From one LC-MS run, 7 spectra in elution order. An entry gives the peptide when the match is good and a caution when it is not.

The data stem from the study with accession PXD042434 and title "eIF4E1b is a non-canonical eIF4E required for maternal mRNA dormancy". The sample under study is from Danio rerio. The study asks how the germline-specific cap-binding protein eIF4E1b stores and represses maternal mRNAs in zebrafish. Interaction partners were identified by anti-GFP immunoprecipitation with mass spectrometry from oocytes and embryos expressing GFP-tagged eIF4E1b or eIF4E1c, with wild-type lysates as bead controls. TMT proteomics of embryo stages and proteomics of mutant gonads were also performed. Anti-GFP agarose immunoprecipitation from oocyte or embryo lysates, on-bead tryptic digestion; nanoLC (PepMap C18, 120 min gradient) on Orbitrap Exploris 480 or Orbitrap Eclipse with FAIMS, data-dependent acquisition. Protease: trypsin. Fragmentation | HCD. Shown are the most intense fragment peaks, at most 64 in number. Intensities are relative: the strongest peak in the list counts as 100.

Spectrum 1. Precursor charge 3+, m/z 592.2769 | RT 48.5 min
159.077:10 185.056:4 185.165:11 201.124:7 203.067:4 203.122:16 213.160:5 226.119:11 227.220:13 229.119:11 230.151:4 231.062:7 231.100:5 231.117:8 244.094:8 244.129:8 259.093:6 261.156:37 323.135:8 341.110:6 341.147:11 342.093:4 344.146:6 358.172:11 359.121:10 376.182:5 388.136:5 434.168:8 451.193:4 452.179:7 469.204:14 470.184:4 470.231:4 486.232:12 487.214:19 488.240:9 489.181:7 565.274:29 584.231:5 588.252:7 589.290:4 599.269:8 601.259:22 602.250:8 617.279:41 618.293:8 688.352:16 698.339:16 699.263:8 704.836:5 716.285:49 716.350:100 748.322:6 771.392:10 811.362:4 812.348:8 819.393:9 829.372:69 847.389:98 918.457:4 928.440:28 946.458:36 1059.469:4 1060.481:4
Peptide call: KTEEEVMVLDDQN(-17.03)NK
Certainty: about even, 55%
Competing matches: KTEEEVMVLDDQNN(-17.03)K (less likely, 15%)
Peak labels for the leading candidate: 716.35 [b6+]; 847.39 [b7+]; 829.37 [y7+]; 716.29 [y6+]; 617.28 [b5+]; 261.16 [y2+]; 946.46 [b8+]; 928.44 [y8+]; 601.26 [y5+]; 698.34 [b6-H2O+]; 688.35 [a6+]; 203.12 [VM-CO internal]; 469.20 [y4-NH3+]; 486.23 [y4+]; 185.17 [VL-CO internal]; 229.12 [EV internal]; 358.17 [y3+]; 341.15 [y3-NH3+]; 359.12 [DDQ internal]; 819.39 [a7+]; 488.24 [b4+]; 231.12 [VM internal]; 599.27 [b5-H2O+]; 699.26 [y6-NH3+]; 812.35 [y7-NH3+]; 244.09 [DQ internal]; 244.13 [y2-NH3+]; 231.06 [DD internal]; 201.12 [EV-CO internal]; 489.18 [TEEE internal]; 259.09 [EE internal]; 341.11 [DQN(-17.03) internal]; 344.15 [LDD internal]; 584.23 [y5-NH3+]; 213.16 [VL internal]; 388.14 [EEE internal]; 231.10 [TE internal]; 203.07 [DD-CO internal]; 918.46 [a8+]; 811.36 [y7-H2O+]; 230.15 [b2+]

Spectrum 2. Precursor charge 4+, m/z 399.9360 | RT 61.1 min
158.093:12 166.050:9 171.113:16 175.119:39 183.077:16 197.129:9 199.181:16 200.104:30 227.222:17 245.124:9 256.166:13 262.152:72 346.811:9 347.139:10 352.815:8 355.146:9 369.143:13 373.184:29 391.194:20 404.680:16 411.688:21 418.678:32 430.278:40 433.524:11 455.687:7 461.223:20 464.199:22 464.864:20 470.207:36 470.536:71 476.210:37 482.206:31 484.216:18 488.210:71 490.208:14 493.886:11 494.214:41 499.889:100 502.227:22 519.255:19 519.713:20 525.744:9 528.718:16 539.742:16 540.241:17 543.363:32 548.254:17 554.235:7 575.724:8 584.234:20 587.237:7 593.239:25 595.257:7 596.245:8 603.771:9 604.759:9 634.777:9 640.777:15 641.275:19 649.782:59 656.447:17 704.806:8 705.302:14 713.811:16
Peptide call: VAQLEEQLEQESR + a calcium ion in place of two protons (+37.947 Da) (site open)
Certainty: highly likely, 90%
Competing matches: none
Organism: Danio rerio
Peak labels: 262.15 [y2+]; 649.78 [y10++]; 175.12 [y1+]; 373.18 [y3-H2O+]; 593.24 [y9++]; 502.23 [y4-NH3+]; 391.19 [y3+]; 519.71 [y8-H2O++]; 584.23 [y9-H2O++]; 641.28 [y10-NH3++]; 519.26 [y4+]; 171.11 [b2+]; 528.72 [y8++]; 713.81 [y11++]; 640.78 [y10-H2O++]; 705.30 [y11-NH3++]; 158.09 [y1-NH3+]; 245.12 [y2-NH3+]; 704.81 [y11-H2O++]

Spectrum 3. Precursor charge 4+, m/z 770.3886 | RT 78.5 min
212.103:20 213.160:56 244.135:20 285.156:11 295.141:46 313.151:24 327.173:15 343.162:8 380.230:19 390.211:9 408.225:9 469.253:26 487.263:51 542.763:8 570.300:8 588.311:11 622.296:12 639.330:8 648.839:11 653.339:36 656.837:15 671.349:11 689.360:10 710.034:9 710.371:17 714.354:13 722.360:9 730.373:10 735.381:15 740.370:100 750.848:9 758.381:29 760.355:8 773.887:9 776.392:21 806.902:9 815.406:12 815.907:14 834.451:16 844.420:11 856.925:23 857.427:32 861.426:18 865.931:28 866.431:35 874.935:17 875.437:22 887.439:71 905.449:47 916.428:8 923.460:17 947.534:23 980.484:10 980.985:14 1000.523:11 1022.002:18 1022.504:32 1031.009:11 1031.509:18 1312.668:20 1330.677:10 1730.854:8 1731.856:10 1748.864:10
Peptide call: unassigned

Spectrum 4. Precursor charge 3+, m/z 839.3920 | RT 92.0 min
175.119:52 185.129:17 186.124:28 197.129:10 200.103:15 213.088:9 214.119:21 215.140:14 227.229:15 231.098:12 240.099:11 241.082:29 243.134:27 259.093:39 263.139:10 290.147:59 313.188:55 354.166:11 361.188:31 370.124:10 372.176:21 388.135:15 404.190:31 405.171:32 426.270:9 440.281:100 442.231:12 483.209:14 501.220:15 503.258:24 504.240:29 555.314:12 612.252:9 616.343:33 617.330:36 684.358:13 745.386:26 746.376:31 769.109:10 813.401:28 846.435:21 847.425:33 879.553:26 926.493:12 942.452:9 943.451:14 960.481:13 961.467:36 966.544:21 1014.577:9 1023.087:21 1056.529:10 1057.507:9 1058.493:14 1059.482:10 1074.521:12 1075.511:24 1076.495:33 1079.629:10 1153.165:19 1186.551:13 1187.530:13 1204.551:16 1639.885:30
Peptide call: IAQLEEELEEEQ(+0.98)NNTELVNDR
Certainty: about even, 40%
Competing matches: IAQLEEELEEEQN(+0.98)NTELVNDR (less likely, 30%); IAQLEEELEEEQNN(+0.98)TELVNDR (less likely, 15%)
Organism: Danio rerio
Peak labels for the leading candidate: 290.15 [y2+]; 313.19 [b3+]; 175.12 [y1+]; 616.34 [y5+]; 404.19 [y3+]; 813.40 [b7+]; 745.39 [y6+]; 503.26 [y4+]; 846.44 [y7+]; 372.18 [LEE internal]; 185.13 [b2+]; 501.22 [LEEE internal]; 388.14 [EEE internal]; 943.45 [y8-NH3+]; 960.48 [y8+]; 684.36 [b6+]; 555.31 [b5+]; 1074.52 [y9+]; 442.23 [AQLE internal]; 926.49 [b8+]; 354.17 [LEE-H2O internal]; 370.12 [EEE-H2O internal]; 426.27 [b4+]

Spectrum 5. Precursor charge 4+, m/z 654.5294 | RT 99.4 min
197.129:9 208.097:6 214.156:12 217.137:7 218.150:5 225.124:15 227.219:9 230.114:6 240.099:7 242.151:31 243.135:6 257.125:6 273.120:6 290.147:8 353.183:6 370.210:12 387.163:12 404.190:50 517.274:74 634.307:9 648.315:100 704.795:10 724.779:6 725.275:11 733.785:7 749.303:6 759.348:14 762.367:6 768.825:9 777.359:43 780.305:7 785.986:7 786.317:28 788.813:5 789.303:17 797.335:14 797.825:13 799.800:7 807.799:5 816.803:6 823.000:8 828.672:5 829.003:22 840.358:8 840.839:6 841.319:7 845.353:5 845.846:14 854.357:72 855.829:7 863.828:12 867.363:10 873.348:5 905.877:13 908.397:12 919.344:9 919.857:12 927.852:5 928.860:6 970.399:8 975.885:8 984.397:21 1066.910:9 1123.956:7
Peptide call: IQQLEEELEEEQGNMEMLNDR with a calcium ion in place of two protons (+37.947 Da) (unlocalised)
Certainty: highly likely, 90%
Competing matches: none
Organism: Danio rerio
Peak labels: 648.32 [y5+]; 517.27 [y4+]; 404.19 [y3+]; 777.36 [y6+]; 242.15 [b2+]; 225.12 [b2-NH3+]; 759.35 [y6-H2O+]; 908.40 [y7+]; 214.16 [a2+]; 370.21 [b3+]; 387.16 [y3-NH3+]; 1066.91 [y17++]; 290.15 [y2+]; 243.14 [LE internal]; 353.18 [b3-NH3+]; 816.80 [y13++]; 273.12 [y2-NH3+]; 928.86 [y15-H2O++]; 257.13 [QQ internal]; 807.80 [y13-H2O++]; 873.35 [y14++]

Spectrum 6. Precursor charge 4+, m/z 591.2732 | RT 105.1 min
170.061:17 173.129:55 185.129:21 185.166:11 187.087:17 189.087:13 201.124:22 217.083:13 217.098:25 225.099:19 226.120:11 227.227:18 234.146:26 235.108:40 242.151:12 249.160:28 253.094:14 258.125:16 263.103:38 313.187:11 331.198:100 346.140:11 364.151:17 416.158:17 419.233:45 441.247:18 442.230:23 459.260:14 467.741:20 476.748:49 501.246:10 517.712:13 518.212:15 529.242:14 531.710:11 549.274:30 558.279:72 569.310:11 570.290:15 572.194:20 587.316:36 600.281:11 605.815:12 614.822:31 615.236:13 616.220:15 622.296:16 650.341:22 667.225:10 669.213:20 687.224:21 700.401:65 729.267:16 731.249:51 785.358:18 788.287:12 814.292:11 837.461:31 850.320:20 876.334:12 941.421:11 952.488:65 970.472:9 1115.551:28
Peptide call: FDTVEDFWALYNHIQQPSK + an aluminium ion in place of three protons (+23.958 Da) (site open)
Certainty: highly likely, 90%
Competing matches: none
Organism: Danio rerio
Peak labels: 331.20 [y3+]; 700.40 [y6+]; 173.13 [TV-CO internal]; 731.25 [b6+]; 419.23 [y7++]; 235.11 [a2+]; 263.10 [b2+]; 587.32 [y5+]; 837.46 [y7+]; 549.27 [y9-NH3++]; 234.15 [y2+]; 442.23 [y4-NH3+]; 201.12 [TV internal]; 185.13 [AL internal]; 467.74 [y8-NH3++]; 441.25 [y4-H2O+]; 364.15 [b3+]; 258.13 [WA internal]; 570.29 [y5-NH3+]; 459.26 [y4+]; 189.09 [DT-CO internal]; 217.08 [DT internal]; 242.15 [IQ internal]; 605.82 [y10-NH3++]; 569.31 [y5-H2O+]; 226.12 [QP internal]; 313.19 [y3-H2O+]; 346.14 [b3-H2O+]

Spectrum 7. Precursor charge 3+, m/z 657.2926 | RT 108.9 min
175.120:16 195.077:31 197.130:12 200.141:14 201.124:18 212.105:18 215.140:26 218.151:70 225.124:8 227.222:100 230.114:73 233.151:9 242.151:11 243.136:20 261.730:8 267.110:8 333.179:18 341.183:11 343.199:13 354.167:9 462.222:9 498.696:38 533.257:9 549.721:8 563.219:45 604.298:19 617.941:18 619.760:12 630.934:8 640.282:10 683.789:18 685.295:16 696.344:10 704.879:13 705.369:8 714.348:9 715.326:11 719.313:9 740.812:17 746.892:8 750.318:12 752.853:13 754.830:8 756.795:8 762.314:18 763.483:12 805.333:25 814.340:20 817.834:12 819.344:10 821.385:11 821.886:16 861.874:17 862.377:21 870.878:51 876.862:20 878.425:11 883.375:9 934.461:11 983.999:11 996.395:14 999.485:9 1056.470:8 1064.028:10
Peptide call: TQLEELEDELQAAEDAK with a calcium ion in place of two protons (+37.947 Da) (unlocalised)
Certainty: highly likely, 90%
Competing matches: none
Organism: Danio rerio
Peak labels: 230.11 [b2+]; 218.15 [y2+]; 870.88 [y15++]; 215.14 [LE-CO internal]; 805.33 [y14-H2O++]; 862.38 [y15-NH3++]; 814.34 [y14++]; 243.14 [LE internal]; 604.30 [y6+]; 201.12 [y2-NH3+]; 212.11 [b2-H2O+]; 333.18 [y3+]; 740.81 [y13-H2O++]; 861.87 [y15-H2O++]; 685.30 [y12++]; 996.40 [b8+]; 200.14 [y2-H2O+]; 343.20 [b3+]; 242.15 [QL internal]; 715.33 [y7-NH3+]; 714.35 [y7-H2O+]; 533.26 [y5+]; 462.22 [y4+]; 225.12 [LE-H2O internal]